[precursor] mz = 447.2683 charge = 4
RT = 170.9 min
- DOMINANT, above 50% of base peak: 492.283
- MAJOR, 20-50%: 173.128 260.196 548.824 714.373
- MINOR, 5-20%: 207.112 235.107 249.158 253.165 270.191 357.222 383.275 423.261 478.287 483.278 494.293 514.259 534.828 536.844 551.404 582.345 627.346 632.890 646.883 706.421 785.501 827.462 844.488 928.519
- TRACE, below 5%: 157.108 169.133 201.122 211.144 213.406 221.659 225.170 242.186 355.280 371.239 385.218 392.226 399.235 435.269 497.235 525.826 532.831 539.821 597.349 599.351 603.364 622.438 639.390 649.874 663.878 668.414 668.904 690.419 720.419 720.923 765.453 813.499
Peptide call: SLRLEDLRIPVAYLK - confident
PTMs: none
Elemental formula: C82H140N22O22
Calculated monoisotopic mass: 1785.0513 Da
Precursor mass error: -4.0 ppm
Bonds covered: 11 of 14
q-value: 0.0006
Order taken from the database: S1-L2, L4-E5, L14-K15
Annotation: 173.128 = a2 | 201.122 = b2 | 207.112 = int AY-CO | 211.144 = int IP | 235.107 = int AY | 242.186 = y2-H2O | 260.196 = y2 | 270.191 = int LR | 357.222 = b3 | 383.275 = int LRL | 385.218 = int DLR | 399.235 = int RLE | 423.261 = y3 | 483.278 = b8-H2O++ | 492.283 = b8++ | 494.293 = y4 | 514.259 = int RLED | 536.844 = y9++ | 539.821 = b9-H2O++ | 548.824 = b9++ | 597.349 = b10++ | 599.351 = b5 | 646.883 = b11++ | 649.874 = y11-H2O++ | 690.419 = y6 | 706.421 = y12-H2O++ | 714.373 = b6 | 827.462 = b7

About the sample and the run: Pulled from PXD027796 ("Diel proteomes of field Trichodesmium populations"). Recorded for this sample: organism: Trichodesmium; material: colonies of mixed morphology; setting: open ocean surface, subtropical Atlantic; extract: SDS protein extract, tryptic digest. Peptides were generated by digestion with trypsin. Instrument = Q Exactive HF.